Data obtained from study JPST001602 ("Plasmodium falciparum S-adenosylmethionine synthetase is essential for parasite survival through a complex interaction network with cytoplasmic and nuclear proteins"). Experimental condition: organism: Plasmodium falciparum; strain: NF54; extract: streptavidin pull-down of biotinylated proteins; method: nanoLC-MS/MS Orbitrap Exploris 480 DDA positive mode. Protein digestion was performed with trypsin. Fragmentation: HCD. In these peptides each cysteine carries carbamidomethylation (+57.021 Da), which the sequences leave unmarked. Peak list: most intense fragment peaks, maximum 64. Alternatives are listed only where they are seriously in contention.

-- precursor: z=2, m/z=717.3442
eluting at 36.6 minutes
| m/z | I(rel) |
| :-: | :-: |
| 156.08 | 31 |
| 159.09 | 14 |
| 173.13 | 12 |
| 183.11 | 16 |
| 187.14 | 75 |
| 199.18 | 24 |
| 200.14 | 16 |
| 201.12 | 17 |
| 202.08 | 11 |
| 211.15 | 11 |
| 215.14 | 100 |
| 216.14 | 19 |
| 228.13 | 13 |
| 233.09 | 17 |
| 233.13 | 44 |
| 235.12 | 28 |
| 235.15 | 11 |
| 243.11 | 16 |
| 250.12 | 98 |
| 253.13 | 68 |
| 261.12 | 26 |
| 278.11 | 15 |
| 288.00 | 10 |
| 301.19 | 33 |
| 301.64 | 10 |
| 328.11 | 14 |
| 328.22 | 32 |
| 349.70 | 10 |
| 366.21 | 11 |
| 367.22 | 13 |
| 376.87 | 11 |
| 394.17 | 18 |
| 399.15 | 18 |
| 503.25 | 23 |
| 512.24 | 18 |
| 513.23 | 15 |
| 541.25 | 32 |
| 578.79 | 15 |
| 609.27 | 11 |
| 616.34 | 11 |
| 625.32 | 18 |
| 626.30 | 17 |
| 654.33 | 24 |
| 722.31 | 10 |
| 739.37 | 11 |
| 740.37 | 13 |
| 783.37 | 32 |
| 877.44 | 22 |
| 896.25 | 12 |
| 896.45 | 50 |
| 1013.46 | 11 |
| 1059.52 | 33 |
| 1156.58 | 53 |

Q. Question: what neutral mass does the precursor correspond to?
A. 1432.674 Da = 2 × (m/z − 1.00728).

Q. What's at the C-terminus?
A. Lysine, symbol K.

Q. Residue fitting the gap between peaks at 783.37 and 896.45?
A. Measured gap 113.08 versus residue mass 113.08: a match to leucine or isoleucine (L/I).

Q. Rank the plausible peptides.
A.
1. NYPYLEIFCSK: very high, 99%

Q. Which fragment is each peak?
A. y3 +CSK at 394.17, y4 +F at 541.25, y5 +I at 654.33, y6 +E at 783.37, y7 +L at 896.45, y8 +Y at 1059.52, y9 +P at 1156.58, y9^2+ at 578.79, b2 +NY at 278.11, a2 at 250.12, internal-PYLE at 503.25

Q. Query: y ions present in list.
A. y3, y4, y5, y6, y7, y8 and y9.